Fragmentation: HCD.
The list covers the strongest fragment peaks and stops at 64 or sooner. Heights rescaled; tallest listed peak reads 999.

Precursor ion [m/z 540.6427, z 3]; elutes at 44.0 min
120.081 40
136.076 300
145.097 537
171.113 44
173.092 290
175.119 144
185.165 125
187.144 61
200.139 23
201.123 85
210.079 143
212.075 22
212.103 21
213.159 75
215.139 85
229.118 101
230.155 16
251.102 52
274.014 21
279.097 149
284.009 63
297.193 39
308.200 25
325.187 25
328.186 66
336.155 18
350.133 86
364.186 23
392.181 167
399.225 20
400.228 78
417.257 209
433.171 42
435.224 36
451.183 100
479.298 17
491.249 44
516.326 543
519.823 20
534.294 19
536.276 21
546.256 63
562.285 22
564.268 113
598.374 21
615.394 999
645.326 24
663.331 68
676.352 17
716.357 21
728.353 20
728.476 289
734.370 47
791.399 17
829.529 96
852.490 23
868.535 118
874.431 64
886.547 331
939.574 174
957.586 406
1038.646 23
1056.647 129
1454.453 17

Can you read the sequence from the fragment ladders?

In neutral form, the 3+ precursor at m/z 540.6427 has a mass of 1618.906 Da.

y series | from C-terminus | start H2O + H+ (19.018):
y 417.257: +398.239 = a gap of unknown composition
y 516.326: +99.069 = V
y 615.394: +99.068 = V
y 728.476: +113.082 = L/I
y 829.529: +101.053 = T
y 886.547: +57.018 = G
y 957.586: +71.039 = A
y 1056.647: +99.061 = V
Last y ion to whole peptide (MH+): 563.27 = a gap of unknown composition

b ladder, read from the N-terminal end, beginning with a proton (1.007):
b2 173.092: +172.085 = possibly A + T
b3 336.155: +163.063 = Y
b4 451.183: +115.028 = D
b5 564.268: +113.085 = L/I
b6 663.331: +99.063 = V
b7 734.370: +71.039 = A
b8 791.399: +57.029 = G

Reading, N- to C-terminus: {172.085}YDLVAGTLVV{398.239} (unresolved stretches are given as masses). L = Leu or Ile.

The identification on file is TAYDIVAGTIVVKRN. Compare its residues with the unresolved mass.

172.085: TA, 172.085 by calculation
398.239: KRN, 398.239 by calculation
The whole peptide comes to 1618.904 Da, against 1618.906 measured.

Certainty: 99%
Ion assignments: y3 = 417.26; y4 = 516.33; y5 = 615.39; y5++ = 308.20; y6 = 728.48; y7 = 829.53; y8 = 886.55; y9 = 957.59; y9++ = 479.30; y10 = 1056.65; b2 = 173.09; b3 = 336.16; b4 = 451.18; b5 = 564.27; b6 = 663.33; b7 = 734.37; b8 = 791.40; y3-NH3 = 400.23; y5-NH3 = 598.37; y8-H2O = 868.54; y9-H2O = 939.57; y10-H2O = 1038.65; y10-H2O++ = 519.82; b4-H2O = 433.17; b5-H2O = 546.26; b6-H2O = 645.33; b7-H2O = 716.36; b9-H2O = 874.43; a2 = 145.10; internal VA = 171.11; internal IV-CO = 185.17; internal TI-CO = 187.14; internal DI-CO = 201.12; internal IV = 213.16; internal TI = 215.14; internal DI = 229.12; internal YD-CO = 251.10; internal YD = 279.10; internal DIV = 328.19; internal AYD = 350.13; internal YDI = 392.18; internal DIVA = 399.23; internal YDIV = 491.25; immonium Y = 136.08